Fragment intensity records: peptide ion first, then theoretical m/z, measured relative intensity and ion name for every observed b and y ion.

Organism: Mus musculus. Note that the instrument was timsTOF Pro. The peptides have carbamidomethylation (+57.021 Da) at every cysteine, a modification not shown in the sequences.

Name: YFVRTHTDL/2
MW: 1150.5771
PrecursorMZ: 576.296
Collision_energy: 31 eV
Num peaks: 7
566.3085 70 b4
742.3842 32 y6
804.4152 100 b6
841.4526 98 y7
905.4628 68 b7
988.5211 16 y8
1020.4897 62 b8

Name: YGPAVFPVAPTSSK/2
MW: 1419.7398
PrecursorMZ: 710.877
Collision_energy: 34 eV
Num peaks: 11
389.1819 56 b4
488.2504 100 b5
519.2773 49 y5
590.3144 76 y6
635.3188 55 b6
689.3828 86 y7
786.4356 72 y8
831.4399 55 b8
933.5040 81 y9
999.5298 12 b10
1032.5724 65 y10

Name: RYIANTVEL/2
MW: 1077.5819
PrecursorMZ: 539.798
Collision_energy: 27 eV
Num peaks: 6
433.2558 49 b3
504.2929 50 b4
618.3358 47 b5
719.3835 100 b6
818.4519 68 b7
947.4945 22 b8

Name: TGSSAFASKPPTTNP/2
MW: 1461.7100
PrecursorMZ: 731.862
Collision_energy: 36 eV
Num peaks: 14
333.1405 53 b4
404.1776 60 b5
529.2617 44 y5
551.2460 40 b6
622.2831 56 b7
626.3144 100 y6
709.3151 45 b8
754.4094 34 y7
837.4101 45 b9
841.4414 36 y8
912.4785 46 y9
934.4629 50 b10
1031.5156 16 b11
1059.5470 63 y10

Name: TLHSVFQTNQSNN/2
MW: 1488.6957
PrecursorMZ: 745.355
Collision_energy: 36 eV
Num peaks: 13
334.1357 65 y3
352.1979 75 b3
439.2299 91 b4
462.1943 58 y4
538.2984 54 b5
576.2372 55 y5
677.2849 38 y6
685.3668 94 b6
805.3435 24 y7
813.4254 59 b7
914.4730 100 b8
952.4119 34 y8
1028.5160 32 b9

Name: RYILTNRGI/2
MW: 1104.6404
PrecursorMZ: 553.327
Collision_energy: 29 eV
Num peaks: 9
433.2558 87 b3
459.2674 100 y4
546.3398 49 b4
560.3151 67 y5
647.3875 28 b5
673.3992 72 y6
761.4305 52 b6
786.4832 99 y7
949.5466 33 y8